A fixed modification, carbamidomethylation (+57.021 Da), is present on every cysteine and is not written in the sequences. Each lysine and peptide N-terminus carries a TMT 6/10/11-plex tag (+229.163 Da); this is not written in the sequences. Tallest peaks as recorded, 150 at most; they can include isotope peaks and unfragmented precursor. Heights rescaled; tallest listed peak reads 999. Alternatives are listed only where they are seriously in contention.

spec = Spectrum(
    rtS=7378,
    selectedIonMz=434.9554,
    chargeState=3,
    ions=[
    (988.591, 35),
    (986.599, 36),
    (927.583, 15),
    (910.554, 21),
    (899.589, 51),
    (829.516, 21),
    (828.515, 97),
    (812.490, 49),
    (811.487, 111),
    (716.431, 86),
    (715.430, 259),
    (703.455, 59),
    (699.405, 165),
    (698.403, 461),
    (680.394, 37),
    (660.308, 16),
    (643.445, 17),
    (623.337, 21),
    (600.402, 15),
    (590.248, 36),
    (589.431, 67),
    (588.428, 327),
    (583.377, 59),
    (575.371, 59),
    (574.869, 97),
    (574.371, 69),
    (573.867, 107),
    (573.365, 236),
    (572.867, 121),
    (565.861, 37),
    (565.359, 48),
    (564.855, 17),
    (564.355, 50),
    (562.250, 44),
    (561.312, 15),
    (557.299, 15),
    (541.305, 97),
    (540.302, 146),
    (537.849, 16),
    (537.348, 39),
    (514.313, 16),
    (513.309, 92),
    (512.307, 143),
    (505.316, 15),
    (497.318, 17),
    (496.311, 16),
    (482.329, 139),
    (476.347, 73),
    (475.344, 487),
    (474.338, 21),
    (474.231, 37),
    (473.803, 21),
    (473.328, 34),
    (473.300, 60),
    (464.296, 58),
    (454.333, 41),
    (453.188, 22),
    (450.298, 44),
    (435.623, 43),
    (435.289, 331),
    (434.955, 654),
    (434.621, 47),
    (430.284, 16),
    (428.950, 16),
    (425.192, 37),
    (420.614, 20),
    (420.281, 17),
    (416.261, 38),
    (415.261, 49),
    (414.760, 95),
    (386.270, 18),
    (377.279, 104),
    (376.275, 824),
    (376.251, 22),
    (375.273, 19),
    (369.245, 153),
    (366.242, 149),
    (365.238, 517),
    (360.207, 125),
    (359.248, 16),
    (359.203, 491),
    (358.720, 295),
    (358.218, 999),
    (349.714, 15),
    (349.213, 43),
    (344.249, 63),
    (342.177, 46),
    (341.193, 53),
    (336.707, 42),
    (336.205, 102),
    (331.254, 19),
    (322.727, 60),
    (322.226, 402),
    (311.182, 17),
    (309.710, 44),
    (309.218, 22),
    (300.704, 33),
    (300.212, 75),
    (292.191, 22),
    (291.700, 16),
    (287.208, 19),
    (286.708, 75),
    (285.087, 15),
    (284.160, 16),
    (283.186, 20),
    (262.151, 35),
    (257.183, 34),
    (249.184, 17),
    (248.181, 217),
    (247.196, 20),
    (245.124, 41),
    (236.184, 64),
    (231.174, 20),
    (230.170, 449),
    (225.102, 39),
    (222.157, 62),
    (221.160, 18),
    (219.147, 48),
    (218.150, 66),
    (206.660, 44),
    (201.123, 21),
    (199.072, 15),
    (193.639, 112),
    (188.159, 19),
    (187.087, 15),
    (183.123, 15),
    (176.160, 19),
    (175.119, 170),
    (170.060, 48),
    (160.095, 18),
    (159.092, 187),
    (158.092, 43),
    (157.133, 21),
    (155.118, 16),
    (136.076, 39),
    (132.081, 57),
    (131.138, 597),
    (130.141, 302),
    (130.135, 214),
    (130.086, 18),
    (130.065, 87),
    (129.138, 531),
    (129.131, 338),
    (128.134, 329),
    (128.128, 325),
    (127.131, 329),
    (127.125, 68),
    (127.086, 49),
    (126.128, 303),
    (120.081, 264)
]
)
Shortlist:
* RLTDLVK: 0.98
Elemental formula: C53[13C]8H109N13[15N]2O15; Precursor mass error: +0.5 ppm; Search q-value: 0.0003; Protein's organism: Homo sapiens; Order not shown by the fragments: L2-T3
What each peak is: 126.128 reporter; 127.125 reporter; 127.131 reporter; 128.128 reporter; 128.134 reporter; 129.131 reporter; 129.138 reporter; 130.135 reporter; 130.141 reporter; 131.138 reporter; 193.639 b1^2; 230.170 intact tag; 231.174 intact tag iso1; 291.700 b3-18^2; 292.191 b3-17^2; 300.704 b3^2; 349.213 b4-18^2; 349.714 b4-18^2 iso1; 358.218 b4^2; 358.720 b4^2 iso1; 359.248 y1-17; 376.275 y1; 377.279 y1 iso1; 386.270 b1; 414.760 b5^2; 415.261 b5^2 iso1; 428.950 prec-18^3; 434.955 prec^3; 435.289 prec^3 iso1; 435.623 prec^3 iso2; 464.296 b6^2; 475.344 y2; 476.347 y2 iso1; 482.329 b2-17; 583.377 b3-17; 588.428 y3; 589.431 y3 iso1; 600.402 b3; 698.403 b4-17; 699.405 b4-17 iso1; 703.455 y4; 715.430 b4; 716.431 b4 iso1; 811.487 b5-17; 812.490 b5-17 iso1; 828.515 b5; 829.516 b5 iso1; 899.589 a6; 910.554 b6-17; 927.583 b6

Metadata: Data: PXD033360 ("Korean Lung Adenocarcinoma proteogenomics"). Biological source: Homo sapiens. Cryo-pulverized tissue lysed in 8 M urea, reduced, alkylated, LysC/trypsin digested, TMT 10-plex labelled, high-pH reversed-phase fractionated (24 fractions), nanoLC C18 50 cm, 180 min gradient, Q Exactive DDA HCD. The sample: material: lung tissue; clinical group: never-smoker lung adenocarcinoma without EGFR or ALK alteration; extract: tryptic peptides, high-pH reversed-phase fraction, global proteome; fraction: 21. Digestion protease: trypsin. MS instrument: Q Exactive | fragmentation: HCD.